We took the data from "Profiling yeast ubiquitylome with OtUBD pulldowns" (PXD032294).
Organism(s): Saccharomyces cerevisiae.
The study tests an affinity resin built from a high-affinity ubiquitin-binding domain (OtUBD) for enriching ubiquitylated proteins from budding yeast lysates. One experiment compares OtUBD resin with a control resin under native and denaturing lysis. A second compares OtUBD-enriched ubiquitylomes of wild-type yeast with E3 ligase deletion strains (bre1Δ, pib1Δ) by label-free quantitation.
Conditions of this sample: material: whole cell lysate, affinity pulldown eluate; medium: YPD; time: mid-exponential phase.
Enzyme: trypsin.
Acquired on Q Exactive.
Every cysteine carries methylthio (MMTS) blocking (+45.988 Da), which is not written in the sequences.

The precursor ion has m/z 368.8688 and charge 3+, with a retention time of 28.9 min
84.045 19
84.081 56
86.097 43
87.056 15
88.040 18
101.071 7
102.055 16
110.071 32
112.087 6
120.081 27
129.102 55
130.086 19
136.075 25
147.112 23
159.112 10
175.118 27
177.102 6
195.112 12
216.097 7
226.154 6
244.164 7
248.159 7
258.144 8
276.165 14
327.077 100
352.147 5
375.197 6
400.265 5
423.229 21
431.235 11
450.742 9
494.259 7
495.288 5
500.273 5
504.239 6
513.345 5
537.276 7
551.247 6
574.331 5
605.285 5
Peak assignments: 175.118 [y(1) +R] | 276.165 [y(2) +T] | 423.229 [y(3) +F] | 537.276 [y(4) +N] | 431.235 [y(7)²⁺ +RPA] | 495.288 [y(8)²⁺ +K] | 88.040 [a(1)] | 84.081 [immonium K-NH3] | 87.056 [immonium N] | 112.087 [immonium R-NH3] | 120.081 [immonium F]
Candidate peptides:
* DKRPANFTR, 99%
Formula: C47H77N17O14 | Precursor error: +0.9 ppm | Explained intensity: 31% | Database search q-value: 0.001 | Protein: Target of rapamycin complex 2 subunit TSC11 (TSC11, P40061) | Position in protein: 1422-1430 | Taxon: Saccharomyces cerevisiae | Residues the ladder does not order: R3-A5